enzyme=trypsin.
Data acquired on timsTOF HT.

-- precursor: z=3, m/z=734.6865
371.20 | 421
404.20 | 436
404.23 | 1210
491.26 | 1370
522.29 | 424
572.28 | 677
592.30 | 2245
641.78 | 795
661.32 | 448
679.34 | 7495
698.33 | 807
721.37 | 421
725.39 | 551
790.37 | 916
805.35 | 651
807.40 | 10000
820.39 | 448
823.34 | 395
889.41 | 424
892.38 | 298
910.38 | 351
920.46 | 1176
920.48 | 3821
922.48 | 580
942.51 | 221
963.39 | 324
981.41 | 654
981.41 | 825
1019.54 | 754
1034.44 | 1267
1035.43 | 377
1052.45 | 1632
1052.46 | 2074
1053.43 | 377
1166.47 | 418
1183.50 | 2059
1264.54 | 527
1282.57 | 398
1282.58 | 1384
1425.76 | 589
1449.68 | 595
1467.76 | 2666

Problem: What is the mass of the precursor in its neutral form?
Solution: 2201.038 Da [(m/z − 1.00728) × 3].

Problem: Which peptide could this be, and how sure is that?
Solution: YTINSEDSAAMVIQSTSGATR (0.99)

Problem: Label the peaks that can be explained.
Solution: 404.20 (y(8)++), 404.23 (y(4)+), 491.26 (y(5)+), 592.30 (y(6)+), 661.32 (y(7)-H2O+), 679.34 (y(7)+), 790.37 (y(8)-NH3+), 807.40 (y(8)+), 823.34 (b(7)+), 892.38 (b(8)-H2O+), 910.38 (b(8)+), 920.48 (y(9)+), 963.39 (b(9)-H2O+), 981.41 (b(9)+), 1019.54 (y(10)+), 1034.44 (b(10)-H2O+), 1035.43 (b(10)-NH3+), 1052.45 (b(10)+), 1166.47 (b(11)-NH3+), 1183.50 (b(11)+), 1264.54 (b(12)-H2O+), 1282.57 (b(12)+)

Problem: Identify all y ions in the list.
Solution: y4, y5, y6, y7, y8, y9 and y10.

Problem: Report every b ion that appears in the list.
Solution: b7, b8, b9, b10, b11 and b12.

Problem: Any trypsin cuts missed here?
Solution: No.

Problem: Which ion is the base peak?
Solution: m/z 807.40 is identified as y(8)+, representing the last 8 residues (QSTSGATR), charge 1+.